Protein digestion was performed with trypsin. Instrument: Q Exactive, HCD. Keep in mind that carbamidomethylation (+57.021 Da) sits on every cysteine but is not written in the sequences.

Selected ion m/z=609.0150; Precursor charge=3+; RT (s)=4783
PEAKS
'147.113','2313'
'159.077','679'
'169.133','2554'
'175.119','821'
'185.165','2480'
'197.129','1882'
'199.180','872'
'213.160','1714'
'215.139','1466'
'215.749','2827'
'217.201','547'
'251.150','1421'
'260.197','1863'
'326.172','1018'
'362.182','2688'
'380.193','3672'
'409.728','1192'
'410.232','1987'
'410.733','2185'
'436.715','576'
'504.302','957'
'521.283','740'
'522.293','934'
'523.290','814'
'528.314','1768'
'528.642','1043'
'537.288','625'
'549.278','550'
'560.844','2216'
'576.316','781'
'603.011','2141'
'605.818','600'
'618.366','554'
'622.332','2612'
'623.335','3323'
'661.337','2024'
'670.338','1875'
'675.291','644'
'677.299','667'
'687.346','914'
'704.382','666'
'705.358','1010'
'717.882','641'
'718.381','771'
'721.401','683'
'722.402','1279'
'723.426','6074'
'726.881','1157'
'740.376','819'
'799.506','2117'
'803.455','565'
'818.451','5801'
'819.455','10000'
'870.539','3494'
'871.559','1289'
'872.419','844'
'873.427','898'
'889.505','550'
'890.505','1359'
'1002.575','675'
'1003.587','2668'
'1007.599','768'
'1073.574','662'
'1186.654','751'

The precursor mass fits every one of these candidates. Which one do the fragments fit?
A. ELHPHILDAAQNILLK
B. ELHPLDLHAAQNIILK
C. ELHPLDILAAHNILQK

Option B.

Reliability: near certain
Marked peaks: 147.113 (y1 +K), 260.197 (y2 +L), 799.506 (y7), 870.539 (y8 +A), 1007.599 (y9 +H), 504.302 (y9^2+), 560.844 (y10^2+ +L), 618.366 (y11^2+ +D), 723.426 (y13^2+ +PL), 380.193 (b3 +ELH), 705.358 (b6 +PLD), 818.451 (b7 +L), 409.728 (b7^2+), 670.338 (b12^2+), 726.881 (b13^2+ +I), 362.182 (b3-18), 687.346 (b6-18), 661.337 (b12-18^2+), 717.882 (b13-18^2+), 215.139 (a2), 603.011 (prec-18^3+), 251.150 (internal-LH), 326.172 (internal-PLD), 576.316 (internal-PLDLH), 718.381 (b13-18^2+ 13C)